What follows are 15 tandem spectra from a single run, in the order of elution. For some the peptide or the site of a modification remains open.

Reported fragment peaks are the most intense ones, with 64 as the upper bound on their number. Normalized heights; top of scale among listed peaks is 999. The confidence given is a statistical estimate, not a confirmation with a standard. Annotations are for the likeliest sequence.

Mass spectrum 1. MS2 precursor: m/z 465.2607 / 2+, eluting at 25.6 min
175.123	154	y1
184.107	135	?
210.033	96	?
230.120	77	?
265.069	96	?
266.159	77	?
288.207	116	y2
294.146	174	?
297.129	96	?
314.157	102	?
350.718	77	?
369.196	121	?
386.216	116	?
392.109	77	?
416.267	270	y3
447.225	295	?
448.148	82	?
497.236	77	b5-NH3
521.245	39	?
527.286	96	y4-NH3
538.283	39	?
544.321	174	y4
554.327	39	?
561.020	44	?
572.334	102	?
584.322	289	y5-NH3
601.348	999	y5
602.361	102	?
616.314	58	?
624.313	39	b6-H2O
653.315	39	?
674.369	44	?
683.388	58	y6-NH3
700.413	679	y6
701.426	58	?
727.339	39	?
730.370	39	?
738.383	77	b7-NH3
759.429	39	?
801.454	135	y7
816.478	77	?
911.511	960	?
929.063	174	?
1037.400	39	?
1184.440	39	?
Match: QTVGQQLR, 99%
Error: -2.3 ppm
Residues whose order the peaks leave open: none

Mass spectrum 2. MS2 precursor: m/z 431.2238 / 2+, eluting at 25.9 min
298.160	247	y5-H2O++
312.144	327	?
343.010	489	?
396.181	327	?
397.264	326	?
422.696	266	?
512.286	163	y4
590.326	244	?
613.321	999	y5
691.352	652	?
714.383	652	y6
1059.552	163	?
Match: FTTDHLK, 90%
Error: -7.2 ppm
Residues whose order the peaks leave open: D4-K7

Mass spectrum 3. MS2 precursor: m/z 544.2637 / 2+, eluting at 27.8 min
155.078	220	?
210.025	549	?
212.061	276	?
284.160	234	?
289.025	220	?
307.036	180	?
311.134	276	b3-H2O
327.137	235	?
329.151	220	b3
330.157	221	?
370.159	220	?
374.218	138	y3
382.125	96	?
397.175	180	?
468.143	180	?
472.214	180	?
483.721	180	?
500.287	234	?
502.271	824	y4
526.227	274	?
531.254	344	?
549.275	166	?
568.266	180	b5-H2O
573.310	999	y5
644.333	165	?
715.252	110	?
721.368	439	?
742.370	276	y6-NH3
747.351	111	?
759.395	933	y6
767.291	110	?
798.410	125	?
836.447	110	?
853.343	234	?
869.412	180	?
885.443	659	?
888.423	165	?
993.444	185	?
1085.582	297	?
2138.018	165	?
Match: EAQWAQAQR, 85%
Error: -7.2 ppm
Residues whose order the peaks leave open: E1-Q3, A7-R9

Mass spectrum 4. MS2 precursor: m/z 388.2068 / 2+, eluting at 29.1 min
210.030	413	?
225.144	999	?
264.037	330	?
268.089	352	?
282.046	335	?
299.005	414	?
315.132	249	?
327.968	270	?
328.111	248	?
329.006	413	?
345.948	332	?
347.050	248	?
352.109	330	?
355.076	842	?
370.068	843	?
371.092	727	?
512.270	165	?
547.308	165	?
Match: not identified

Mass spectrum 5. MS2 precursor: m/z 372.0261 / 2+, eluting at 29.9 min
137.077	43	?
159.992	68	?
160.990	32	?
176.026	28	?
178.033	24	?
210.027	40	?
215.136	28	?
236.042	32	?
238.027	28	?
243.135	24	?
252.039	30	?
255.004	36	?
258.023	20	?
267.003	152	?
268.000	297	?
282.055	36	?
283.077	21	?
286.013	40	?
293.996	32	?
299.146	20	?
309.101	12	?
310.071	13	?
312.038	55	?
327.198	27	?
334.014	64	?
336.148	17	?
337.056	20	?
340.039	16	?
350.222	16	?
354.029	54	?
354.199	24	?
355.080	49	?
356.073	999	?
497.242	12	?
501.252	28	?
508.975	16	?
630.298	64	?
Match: no peptide assigned

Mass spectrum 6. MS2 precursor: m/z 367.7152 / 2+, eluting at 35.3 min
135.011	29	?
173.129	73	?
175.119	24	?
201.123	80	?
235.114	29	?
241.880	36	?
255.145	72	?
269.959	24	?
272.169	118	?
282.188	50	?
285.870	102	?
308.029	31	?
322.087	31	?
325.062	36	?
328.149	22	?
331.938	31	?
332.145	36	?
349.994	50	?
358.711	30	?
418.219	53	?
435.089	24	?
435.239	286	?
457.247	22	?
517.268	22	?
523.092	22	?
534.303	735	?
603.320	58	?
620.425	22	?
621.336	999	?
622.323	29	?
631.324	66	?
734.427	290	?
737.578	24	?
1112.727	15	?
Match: not identified

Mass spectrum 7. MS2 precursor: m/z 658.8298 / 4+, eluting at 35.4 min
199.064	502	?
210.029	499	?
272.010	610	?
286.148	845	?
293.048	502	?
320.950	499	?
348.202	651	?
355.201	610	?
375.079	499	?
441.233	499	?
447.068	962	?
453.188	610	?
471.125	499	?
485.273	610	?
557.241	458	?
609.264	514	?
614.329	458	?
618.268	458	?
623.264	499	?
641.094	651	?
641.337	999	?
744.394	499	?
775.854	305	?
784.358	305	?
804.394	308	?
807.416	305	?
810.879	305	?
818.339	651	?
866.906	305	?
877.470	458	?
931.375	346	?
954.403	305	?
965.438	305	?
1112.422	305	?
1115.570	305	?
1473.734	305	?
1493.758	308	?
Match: unassigned

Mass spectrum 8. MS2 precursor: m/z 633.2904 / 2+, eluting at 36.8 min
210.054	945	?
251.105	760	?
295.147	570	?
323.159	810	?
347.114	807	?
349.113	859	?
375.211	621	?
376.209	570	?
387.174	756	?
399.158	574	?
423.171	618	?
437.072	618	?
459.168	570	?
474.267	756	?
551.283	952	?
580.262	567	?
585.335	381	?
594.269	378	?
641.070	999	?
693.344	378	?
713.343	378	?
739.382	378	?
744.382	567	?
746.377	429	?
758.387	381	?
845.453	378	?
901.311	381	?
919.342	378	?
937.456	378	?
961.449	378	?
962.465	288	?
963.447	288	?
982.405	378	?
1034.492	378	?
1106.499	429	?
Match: unidentified

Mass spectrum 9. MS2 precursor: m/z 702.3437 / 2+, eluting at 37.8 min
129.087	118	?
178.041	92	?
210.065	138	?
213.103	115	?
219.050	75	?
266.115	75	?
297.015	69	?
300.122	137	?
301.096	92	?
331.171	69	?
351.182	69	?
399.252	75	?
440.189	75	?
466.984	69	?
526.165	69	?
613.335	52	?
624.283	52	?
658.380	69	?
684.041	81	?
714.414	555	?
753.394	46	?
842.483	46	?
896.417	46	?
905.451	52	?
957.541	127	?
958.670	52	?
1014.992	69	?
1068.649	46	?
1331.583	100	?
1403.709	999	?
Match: none found

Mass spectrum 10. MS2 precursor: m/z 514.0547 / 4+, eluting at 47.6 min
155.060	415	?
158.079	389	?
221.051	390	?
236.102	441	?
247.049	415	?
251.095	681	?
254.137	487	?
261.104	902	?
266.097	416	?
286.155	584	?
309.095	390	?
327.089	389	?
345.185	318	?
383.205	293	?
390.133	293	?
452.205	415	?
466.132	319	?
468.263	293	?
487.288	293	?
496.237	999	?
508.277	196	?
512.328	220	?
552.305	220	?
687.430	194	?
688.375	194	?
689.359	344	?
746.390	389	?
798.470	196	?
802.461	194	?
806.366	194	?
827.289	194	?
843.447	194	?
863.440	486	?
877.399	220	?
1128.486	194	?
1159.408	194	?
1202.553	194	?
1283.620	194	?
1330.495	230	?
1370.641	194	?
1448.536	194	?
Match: none found

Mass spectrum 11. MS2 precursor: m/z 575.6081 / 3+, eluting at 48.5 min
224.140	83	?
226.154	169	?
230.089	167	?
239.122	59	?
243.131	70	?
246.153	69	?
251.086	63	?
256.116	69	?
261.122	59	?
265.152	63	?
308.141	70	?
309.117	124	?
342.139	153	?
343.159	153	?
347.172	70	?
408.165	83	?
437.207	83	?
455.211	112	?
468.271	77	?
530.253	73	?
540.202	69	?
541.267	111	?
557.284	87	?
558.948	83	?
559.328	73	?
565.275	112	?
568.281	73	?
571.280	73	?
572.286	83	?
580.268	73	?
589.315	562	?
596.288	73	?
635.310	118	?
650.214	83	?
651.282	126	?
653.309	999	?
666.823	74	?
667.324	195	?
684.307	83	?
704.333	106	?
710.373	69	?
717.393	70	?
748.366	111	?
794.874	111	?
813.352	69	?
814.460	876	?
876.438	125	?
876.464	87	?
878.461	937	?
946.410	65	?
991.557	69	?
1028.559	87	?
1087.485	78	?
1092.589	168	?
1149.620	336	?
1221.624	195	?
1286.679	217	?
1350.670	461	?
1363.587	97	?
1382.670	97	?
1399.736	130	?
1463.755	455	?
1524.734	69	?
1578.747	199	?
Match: unknown

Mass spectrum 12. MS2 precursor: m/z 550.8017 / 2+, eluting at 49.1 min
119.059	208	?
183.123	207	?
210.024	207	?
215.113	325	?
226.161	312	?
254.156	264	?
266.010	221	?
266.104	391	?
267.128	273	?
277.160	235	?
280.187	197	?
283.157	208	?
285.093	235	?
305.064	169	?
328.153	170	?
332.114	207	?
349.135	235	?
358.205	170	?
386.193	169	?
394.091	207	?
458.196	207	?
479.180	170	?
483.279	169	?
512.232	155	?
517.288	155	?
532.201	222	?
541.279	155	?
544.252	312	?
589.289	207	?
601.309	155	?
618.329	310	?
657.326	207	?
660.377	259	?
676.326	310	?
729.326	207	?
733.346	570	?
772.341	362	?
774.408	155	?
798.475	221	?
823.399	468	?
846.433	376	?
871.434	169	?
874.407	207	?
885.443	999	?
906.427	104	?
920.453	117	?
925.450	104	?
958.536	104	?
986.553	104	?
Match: no reliable match

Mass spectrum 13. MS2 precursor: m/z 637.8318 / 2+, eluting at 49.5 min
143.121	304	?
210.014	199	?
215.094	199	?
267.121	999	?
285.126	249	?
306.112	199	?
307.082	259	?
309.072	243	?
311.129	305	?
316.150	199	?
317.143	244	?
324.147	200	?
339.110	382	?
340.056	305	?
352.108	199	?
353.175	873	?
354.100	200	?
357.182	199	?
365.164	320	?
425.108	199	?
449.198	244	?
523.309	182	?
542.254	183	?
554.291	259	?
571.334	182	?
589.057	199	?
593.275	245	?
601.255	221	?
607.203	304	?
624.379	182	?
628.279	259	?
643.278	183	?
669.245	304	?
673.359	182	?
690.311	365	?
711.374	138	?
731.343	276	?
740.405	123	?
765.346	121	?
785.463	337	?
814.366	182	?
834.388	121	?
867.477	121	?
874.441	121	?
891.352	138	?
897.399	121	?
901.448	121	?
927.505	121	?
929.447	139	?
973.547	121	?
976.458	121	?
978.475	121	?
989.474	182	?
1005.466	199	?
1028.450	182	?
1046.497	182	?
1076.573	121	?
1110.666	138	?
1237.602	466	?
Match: unidentified

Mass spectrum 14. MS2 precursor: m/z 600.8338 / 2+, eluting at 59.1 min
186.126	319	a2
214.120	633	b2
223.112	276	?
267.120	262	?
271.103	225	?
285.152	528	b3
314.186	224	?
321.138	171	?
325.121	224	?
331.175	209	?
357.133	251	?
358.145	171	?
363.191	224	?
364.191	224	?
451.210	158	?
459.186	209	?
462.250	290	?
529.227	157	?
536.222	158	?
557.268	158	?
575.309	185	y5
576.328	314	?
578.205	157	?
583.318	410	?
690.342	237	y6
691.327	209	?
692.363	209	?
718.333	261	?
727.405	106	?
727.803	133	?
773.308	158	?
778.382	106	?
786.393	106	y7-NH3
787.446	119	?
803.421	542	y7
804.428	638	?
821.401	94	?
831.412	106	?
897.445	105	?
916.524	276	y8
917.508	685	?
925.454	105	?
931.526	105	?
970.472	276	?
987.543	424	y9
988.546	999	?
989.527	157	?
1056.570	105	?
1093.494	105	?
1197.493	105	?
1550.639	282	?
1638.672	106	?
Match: NVAILDIETGR, 85%
Error: +1.7 ppm
Residues whose order the peaks leave open: N1-V2, I7-R11

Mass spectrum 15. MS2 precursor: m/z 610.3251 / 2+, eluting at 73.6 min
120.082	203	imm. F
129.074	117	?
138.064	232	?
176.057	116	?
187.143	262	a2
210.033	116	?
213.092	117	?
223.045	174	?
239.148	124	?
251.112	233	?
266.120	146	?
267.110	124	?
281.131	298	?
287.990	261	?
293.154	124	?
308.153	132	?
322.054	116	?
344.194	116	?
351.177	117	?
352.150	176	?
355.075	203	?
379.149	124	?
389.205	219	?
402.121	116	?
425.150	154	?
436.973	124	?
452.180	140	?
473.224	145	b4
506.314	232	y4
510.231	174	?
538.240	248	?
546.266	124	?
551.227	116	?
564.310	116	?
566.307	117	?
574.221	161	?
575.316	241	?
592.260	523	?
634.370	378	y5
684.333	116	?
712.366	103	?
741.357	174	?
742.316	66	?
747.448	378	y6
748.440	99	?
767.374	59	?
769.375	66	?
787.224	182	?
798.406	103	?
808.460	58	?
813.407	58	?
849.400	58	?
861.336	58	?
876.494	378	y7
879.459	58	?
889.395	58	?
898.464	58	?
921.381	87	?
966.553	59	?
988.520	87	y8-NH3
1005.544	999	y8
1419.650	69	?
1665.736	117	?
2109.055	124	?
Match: TLEEIQALFR, 75%

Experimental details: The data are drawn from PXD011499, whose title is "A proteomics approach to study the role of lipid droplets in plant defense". Organism: Arabidopsis thaliana. The study asks whether lipid droplets take part in plant immunity. Lipid droplets were isolated from Arabidopsis leaves infected with Pseudomonas syringae pv. tomato DC3000 avrRpm1 (24 h and 72 h) and from senescent leaves, and their proteomes were analysed. Only one run is deposited. Sample conditions: material: leaf lipid droplets. Digestion of the proteins employed trypsin. MS instrument: TripleTOF 5600.